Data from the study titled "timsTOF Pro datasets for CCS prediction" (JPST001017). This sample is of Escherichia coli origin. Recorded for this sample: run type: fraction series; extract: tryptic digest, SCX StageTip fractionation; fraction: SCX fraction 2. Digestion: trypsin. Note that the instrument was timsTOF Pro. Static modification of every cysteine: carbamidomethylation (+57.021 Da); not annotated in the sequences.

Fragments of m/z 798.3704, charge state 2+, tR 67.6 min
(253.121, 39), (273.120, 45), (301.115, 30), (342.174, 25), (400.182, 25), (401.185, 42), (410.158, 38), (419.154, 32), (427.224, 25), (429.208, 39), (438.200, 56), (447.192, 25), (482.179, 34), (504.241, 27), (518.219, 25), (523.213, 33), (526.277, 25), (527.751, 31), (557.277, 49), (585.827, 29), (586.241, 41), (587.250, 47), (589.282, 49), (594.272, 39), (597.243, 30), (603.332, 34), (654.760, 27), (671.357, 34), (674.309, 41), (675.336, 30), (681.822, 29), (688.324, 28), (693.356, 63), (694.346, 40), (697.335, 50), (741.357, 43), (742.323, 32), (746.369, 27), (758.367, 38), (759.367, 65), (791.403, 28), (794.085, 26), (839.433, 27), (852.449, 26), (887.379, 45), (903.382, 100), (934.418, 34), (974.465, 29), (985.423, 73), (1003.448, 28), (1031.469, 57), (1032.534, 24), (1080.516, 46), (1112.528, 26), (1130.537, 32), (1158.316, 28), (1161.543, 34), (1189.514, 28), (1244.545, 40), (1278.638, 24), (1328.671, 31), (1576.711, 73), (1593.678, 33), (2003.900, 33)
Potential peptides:
  DNAVADGPYVGVNASF - 0.90
Bonds covered: 6 of 15 | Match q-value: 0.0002 | Protein match: Outer membrane protein YfaZ (yfaZ, P76471) | Protein positions: 165-180 | Neutral mass: 1594.726 Da
Fragment matches: 903.382 (b9), 985.423 (b10-NH3), 693.356 (y7), 438.200 (y4), 273.120 (a3), 586.241 (b6), 253.121 (y2), 301.115 (b3), 400.182 (b4), 342.174 (internal-GVNA)